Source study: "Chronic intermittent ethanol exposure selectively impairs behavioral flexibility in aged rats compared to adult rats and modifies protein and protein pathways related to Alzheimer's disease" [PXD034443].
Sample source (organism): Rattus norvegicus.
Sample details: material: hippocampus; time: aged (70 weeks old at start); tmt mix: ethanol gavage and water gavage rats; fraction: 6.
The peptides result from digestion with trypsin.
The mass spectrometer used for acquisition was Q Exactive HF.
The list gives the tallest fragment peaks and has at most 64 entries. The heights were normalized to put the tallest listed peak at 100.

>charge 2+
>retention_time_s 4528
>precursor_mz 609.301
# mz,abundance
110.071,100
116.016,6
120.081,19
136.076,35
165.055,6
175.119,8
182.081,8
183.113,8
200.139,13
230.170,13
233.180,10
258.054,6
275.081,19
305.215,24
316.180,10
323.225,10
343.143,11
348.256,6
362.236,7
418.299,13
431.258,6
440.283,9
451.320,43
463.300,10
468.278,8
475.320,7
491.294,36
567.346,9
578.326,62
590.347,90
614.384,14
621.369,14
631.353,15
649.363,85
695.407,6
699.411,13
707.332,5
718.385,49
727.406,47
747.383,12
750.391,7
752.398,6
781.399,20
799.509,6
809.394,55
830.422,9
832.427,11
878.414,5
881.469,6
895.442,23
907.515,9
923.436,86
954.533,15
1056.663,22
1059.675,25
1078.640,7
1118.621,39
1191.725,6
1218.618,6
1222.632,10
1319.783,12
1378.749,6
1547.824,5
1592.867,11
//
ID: (tmtpro)-WSAC(cam)NIY (prob. 0.98)
PTMs: a TMTpro tag on the N-terminus and carbamidomethylation on C4
Molecular formula: C49[13C]7H81N11[15N]2O15S
Monoisotopic mass: 1216.5871 Da
Intensity explained: 37%
Bond coverage: 6 of 6
Species: Rattus norvegicus
Observed mass: 1216.587 Da
Peak assignments:
182.081	y(1)
491.294	b(1)
578.326	b(2)
649.363	b(3)
809.394	b(4)
923.436	b(5)
631.353	b(3)-H2O
463.300	a(1)
621.369	a(3)
781.399	a(4)
895.442	a(5)
136.076	imm. Y
305.215	whole tag